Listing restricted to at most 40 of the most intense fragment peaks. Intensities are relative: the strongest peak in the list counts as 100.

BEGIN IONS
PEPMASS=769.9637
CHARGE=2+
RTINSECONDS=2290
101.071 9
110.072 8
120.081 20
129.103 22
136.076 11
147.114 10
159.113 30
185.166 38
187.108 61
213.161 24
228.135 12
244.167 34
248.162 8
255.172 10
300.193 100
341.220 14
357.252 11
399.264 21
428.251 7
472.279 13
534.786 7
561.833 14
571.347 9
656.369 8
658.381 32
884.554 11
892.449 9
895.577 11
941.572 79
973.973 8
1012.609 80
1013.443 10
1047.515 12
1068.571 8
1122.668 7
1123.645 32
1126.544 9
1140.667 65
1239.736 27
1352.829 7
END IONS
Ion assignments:
101.071	imm(Q)
129.103	y1-H2O
147.114	y1
159.113	a2
185.166	int(VL-CO)
187.108	b2
213.161	int(VL)
228.135	int(VQ)
244.167	y2
300.193	b3
341.220	int(LVQ)
357.252	y3
399.264	b4
472.279	y4
561.833	y11-H2O++
571.347	y5
658.381	y6
884.554	y8
941.572	y9
1012.609	y10
1122.668	y11-H2O
1123.645	y11-NH3
1140.667	y11
1239.736	y12
1352.829	y13
Putative peptide: SVLVQAGILSVDLPK (99%)
Chemical formula: C70H123N17O21 | Backbone bonds with an ion: 12 of 14 | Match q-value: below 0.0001 | Source protein: Phosphoenolpyruvate synthase (DVU_1833, Q72B07) | Protein's organism: Nitratidesulfovibrio vulgaris | Order not fixed by the main ion series: S1-V2

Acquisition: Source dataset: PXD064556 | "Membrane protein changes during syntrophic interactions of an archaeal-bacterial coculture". Species listed for the study: Nitratidesulfovibrio vulgaris str. Hildenborough and Methanococcus maripaludis S2. Sample details: material: whole cells; medium: CCMA medium, anaerobic, 37 °C; time: stationary phase. Peptides were generated by digestion with trypsin. Fragment spectra were generated by HCD and measured on Orbitrap Exploris 480.